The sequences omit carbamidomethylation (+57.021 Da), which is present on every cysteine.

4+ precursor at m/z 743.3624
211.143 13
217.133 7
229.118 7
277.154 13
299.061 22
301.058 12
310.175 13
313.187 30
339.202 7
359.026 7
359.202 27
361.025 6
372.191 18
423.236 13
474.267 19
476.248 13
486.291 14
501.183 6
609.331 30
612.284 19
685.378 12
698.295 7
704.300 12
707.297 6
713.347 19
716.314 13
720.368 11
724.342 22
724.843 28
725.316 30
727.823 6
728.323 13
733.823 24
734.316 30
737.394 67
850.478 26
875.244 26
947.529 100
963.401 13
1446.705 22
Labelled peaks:
423.236,y3 +FTR
609.331,y5 +SV
737.394,y6 +Q
850.478,y7 +I
947.529,y8 +P
474.267,y8(2+)
313.187,b3 +AQL
476.248,b4 +Y
720.368,y6-NH3
339.202,internal PIQ
Rank 1: AQLYIDCEKMENAELDVPIQSVFTR via the M+1 peak
Match confidence: 75%
Not ruled out: AQLYIDCEKMEN(+0.98)AELDVPIQSVFTR - 15%
Deamidation and a 13C precursor both add about 1 Da.
Protein: Thrombospondin-1 (THBS1, P07996); Protein's organism: Homo sapiens

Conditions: In terms of species, the sample is from Homo sapiens. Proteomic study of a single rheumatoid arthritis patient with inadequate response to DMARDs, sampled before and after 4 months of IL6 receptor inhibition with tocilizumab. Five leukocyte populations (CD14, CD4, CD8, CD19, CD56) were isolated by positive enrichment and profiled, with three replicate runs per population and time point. The sample: clinical group: rheumatoid arthritis; material: CD56+ NK cells; method: LC-MS/MS Q Exactive. The digest was prepared with trypsin. Tandem mass spectra were obtained by HCD.